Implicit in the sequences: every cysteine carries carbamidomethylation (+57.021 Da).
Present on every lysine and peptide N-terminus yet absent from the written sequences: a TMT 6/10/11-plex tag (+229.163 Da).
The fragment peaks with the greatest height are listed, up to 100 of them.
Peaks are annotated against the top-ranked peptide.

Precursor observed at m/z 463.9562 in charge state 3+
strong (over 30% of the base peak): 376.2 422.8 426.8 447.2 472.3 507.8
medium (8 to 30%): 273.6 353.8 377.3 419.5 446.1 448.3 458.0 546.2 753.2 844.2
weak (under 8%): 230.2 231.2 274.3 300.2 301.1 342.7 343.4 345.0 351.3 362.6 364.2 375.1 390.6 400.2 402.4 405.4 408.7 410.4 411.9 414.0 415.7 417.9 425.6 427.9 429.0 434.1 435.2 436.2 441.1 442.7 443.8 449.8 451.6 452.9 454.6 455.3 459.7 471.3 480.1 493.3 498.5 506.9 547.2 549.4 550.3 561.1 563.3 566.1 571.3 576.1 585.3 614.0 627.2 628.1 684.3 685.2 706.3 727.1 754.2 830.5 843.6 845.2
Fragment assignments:
| m/z | ion |
|---|---|
| 376.2 | y(1) |
| 447.2 | y(2) |
| 546.2 | y(3) |
| 273.6 | y(3)^2+ |
| 353.8 | y(4)^2+ |
| 410.4 | y(5)^2+ |
| 571.3 | b(3) |
| 684.3 | b(4) |
| 342.7 | b(4)^2+ |
| 844.2 | b(5) |
| 422.8 | b(5)^2+ |
| 472.3 | b(6)^2+ |
| 507.8 | b(7)^2+ |
| 458.0 | precursor-H2O^3+ |
| 448.3 | y(2) M+1 |
| 547.2 | y(3) M+1 |
| 685.2 | b(4) M+1 |
| 845.2 | b(5) M+1 |
Candidate: LVELCVAK, very high, 99%
Theoretical neutral mass: 1388.8467 Da; Error: +0.0 ppm; Intensity explained: 63%; Neutral mass: 1388.847 Da; Order taken from the database: L1-E3

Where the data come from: Sample source (organism): Mus musculus. Protease: trypsin. The fragments were produced by CID. Fragment m/z values are accurate only to about 0.5.